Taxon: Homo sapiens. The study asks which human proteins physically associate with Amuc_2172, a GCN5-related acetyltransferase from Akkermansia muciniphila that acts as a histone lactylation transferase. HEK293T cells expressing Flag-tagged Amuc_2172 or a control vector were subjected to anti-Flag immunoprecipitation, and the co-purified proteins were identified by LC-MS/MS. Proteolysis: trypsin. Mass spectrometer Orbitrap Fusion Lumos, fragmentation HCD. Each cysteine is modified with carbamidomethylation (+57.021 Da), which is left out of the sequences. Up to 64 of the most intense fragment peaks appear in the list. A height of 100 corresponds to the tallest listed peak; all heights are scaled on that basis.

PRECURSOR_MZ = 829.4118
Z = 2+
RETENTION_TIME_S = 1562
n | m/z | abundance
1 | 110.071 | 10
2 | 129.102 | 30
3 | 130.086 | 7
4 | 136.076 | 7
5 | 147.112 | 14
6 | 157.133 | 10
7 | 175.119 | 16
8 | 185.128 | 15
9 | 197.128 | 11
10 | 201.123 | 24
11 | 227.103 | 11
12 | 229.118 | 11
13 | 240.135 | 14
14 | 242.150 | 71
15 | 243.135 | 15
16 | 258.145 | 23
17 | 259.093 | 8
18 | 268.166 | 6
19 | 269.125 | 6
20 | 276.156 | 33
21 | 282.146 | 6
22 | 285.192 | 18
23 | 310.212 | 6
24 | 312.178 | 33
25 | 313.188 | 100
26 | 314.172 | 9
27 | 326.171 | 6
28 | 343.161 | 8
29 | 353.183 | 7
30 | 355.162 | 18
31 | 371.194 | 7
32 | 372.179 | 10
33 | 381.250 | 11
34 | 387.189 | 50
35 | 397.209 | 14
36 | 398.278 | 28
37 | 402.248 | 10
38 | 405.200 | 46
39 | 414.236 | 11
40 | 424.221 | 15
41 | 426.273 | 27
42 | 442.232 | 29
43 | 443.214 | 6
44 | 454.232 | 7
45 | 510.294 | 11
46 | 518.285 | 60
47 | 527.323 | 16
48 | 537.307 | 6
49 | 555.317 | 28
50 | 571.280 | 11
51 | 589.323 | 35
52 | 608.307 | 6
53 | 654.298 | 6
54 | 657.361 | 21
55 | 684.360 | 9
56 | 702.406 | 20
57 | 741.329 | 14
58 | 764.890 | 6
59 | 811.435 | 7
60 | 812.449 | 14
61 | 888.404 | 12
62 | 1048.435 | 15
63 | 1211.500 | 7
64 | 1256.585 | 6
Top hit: ERSPEVLSGGEDGAVR
Estimated probability: 90%
Alternative assignments: nothing close
Chemical formula: C67H112N22O27
Precursor error: +1.4 ppm
Intensity explained: 5%
Cleavages seen: 5 of 15
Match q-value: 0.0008
Taxon: Homo sapiens
What each peak is:
175.119	y1
402.248	y4
764.890	y15^2+
811.435	b7
571.280	b11^2+
1256.585	b12
269.125	b2-17